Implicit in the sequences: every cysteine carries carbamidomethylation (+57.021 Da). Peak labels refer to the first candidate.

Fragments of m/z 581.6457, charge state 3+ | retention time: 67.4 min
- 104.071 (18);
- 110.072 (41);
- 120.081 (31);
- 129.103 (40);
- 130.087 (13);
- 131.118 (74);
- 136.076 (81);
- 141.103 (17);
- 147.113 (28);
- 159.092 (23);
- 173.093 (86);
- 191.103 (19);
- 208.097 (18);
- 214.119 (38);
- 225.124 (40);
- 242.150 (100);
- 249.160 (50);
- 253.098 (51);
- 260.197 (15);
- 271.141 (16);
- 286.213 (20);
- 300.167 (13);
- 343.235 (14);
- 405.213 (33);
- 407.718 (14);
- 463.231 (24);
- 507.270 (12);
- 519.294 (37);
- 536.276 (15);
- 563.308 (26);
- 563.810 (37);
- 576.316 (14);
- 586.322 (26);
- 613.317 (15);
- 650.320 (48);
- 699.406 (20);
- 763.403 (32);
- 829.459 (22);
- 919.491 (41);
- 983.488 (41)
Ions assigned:
ion	m/z
y1-H2O	129.10
y1-NH3	130.09
immonium Y	136.08
y1	147.11
b2-NH3	225.12
b2	242.15
y2	260.20
y3-CH4SO	343.24
b3	405.21
int. K[GG]GY	463.23
int. YLK[GG]	519.29
y4	536.28
int. YLK[GG]G	576.32
y5-CH4SO	586.32
y9²⁺	613.32
y5	650.32
y6-CH4SO	699.41
y6	763.40
y8-CH4SO	919.49
y8	983.49
Peptide call: IQYLK[GG]GYINEM[Oxidation]LK - secure
Molecular formula: C79H127N19O23S; Calculated monoisotopic mass: 1741.9073 Da; Error: +4.6 ppm; Backbone bonds with an ion: 9 of 12; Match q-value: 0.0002; Precursor neutral mass: 1741.915 Da; Stretches of unproven order: I1-Q2, G6-Y7, E10-M11

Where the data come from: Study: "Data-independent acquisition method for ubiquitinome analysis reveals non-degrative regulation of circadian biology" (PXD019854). Organism: Homo sapiens. The sample: strain: U2OS; material: cells; treatment: MG132 (proteasome inhibitor); dose: 10 µM; time: 4 h; medium: DMEM with 10% fetal bovine serum; extract: diGly (K-ε-GG) antibody enrichment; fraction: pool P1. The proteins were cleaved with trypsin. Acquired on Q Exactive with HCD.